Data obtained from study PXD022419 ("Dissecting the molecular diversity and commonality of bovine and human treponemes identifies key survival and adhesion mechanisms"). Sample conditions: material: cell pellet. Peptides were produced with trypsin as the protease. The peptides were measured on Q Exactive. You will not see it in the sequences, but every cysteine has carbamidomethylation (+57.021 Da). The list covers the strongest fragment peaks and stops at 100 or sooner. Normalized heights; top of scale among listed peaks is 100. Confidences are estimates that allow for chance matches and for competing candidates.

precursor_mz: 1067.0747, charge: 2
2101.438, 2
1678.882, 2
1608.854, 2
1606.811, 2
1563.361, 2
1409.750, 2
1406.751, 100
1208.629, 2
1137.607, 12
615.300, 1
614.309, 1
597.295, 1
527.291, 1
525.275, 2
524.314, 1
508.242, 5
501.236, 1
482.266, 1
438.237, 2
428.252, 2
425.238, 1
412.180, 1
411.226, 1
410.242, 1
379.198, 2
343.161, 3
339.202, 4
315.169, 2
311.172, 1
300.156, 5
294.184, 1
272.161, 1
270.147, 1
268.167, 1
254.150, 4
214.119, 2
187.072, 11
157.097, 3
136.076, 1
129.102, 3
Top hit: GVGEIASIPTAPAVALAYYNR
Reliability: 90%
Alternative assignments: none
Mods: none
Elemental formula: C97H153N25O29
Monoisotopic mass: 2132.1266 Da
Precursor mass error: +3.9 ppm
Explained intensity: 82%
Bonds covered: 9 of 20
Protein match: Selenium-dependent molybdenum hydroxylase 1 (HMPREF9195_00863, A0AA87NTT9)
Residues: 843-863
Order not shown by the fragments: G1-V2, I5-A6, P9-T10, P12-A17, Y18-R21
Marked peaks:
m/z 615.300: y4
m/z 1137.607: y10
m/z 1208.629: y11
m/z 1406.751: y13
m/z 157.097: b2
m/z 214.119: b3
m/z 343.161: b4
m/z 527.291: b6
m/z 614.309: b7
m/z 438.237: b5-H2O
m/z 129.102: a2
m/z 315.169: a4
m/z 187.072: internal GE
m/z 254.150: internal IAS-H2O
m/z 268.167: internal PAV
m/z 270.147: internal PTA
m/z 272.161: internal IAS
m/z 300.156: internal GEI
m/z 339.202: internal APAV
m/z 136.076: immonium Y